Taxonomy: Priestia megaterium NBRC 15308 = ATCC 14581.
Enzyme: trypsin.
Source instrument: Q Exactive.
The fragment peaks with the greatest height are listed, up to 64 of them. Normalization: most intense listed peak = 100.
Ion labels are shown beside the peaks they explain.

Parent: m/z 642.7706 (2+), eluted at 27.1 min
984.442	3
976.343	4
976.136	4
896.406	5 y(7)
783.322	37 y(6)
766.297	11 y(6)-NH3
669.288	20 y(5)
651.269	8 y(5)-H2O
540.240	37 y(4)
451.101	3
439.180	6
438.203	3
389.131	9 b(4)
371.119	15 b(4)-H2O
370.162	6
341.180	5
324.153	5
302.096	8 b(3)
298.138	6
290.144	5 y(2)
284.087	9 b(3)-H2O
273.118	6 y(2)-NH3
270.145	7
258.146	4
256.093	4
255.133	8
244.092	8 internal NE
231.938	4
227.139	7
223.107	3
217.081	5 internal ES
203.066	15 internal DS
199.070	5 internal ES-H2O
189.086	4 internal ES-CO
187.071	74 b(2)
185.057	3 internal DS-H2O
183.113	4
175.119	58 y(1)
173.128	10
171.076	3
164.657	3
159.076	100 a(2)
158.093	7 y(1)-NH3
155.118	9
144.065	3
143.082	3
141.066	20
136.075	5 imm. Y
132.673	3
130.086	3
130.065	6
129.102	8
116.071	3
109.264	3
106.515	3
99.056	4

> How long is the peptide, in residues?
A total of 11 residues.

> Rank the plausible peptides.
1. DADSLNESYDR - 99%

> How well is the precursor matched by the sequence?
Taking 642.7706 as the calculated m/z, the error equals 0.0 ppm.

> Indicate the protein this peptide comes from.
Pyruvate carboxylase (pyc, A0A0B6AIT7), residues 180 to 190.

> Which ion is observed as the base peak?
For m/z 159.076, the assignment is a(2): the first 2 residues (DA), charge 1+, minus CO.

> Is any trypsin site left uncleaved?
No, none.